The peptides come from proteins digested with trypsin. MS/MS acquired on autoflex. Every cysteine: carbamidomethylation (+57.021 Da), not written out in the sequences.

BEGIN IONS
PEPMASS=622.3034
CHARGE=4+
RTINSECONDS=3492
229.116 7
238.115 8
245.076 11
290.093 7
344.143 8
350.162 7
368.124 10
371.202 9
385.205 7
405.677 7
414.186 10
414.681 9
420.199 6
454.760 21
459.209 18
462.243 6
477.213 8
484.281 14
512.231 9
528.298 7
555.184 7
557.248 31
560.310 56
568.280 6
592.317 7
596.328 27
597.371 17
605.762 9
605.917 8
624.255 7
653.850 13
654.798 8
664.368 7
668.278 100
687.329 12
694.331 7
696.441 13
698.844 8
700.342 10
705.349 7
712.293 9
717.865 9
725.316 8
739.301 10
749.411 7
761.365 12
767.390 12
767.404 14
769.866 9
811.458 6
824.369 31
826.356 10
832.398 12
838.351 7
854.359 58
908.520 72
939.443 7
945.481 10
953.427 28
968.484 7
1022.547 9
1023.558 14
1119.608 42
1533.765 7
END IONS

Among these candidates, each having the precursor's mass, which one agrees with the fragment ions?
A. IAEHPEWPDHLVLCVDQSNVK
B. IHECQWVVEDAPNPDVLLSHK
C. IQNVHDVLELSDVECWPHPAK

B
Count the b and y ions that match: 0 for A, 17 for B and 1 for C.

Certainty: 0.99
Peaks accounted for:
  668.278 b5
  908.520 y8
  854.359 b6
  560.310 y10++
  1119.608 y10
  953.427 b7
  454.760 y8++
  597.371 y5
  767.404 y14++
  484.281 y4
  696.441 y6
  245.076 internal ED
  1022.547 y9
  371.202 y3
  717.865 y13++
  477.213 b7++
  344.143 internal VED
  1533.765 y14
  229.116 internal VE
  811.458 y7